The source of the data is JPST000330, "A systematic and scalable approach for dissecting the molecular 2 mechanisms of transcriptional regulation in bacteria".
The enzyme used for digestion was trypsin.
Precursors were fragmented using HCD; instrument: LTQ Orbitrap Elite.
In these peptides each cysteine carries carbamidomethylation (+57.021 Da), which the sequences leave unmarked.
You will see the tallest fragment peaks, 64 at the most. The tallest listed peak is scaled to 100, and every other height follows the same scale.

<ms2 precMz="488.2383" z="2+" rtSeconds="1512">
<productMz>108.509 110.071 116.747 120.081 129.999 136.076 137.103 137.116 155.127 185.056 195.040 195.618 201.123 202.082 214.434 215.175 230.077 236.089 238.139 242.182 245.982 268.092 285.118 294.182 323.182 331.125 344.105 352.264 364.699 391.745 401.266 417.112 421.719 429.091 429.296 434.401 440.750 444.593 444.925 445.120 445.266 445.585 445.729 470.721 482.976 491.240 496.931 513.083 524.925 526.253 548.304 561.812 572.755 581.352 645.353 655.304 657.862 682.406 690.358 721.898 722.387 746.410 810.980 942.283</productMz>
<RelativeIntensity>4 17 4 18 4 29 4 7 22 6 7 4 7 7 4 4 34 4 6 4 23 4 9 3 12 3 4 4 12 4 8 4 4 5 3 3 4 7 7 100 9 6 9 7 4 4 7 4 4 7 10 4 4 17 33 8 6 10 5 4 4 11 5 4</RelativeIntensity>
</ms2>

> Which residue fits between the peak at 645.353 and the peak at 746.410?
The gap comes to 101.057. The residue that fits is threonine (T), residue mass 101.048.

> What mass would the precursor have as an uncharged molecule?
Using (m/z − 1.00728) × 2, the mass is 974.462 Da.

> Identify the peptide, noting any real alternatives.
1. DNTPM(+15.99)FVK(+8.01), probability 0.99

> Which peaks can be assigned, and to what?
230.077: b2 | 645.353: y5 | 155.127: y1 | 120.081: immonium F | 581.352: y5-CH4SO | 323.182: y5++ | 364.699: y6-H2O++ | 746.410: y6 | 682.406: y6-CH4SO | 548.304: y4 | 401.266: y3 | 202.082: a2 | 137.116: y1-H2O | 421.719: y7-H2O++ | 331.125: b3

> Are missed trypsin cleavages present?
The peptide contains none.

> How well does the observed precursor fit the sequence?
Error in ppm: -0.2 (calculated m/z 488.2384).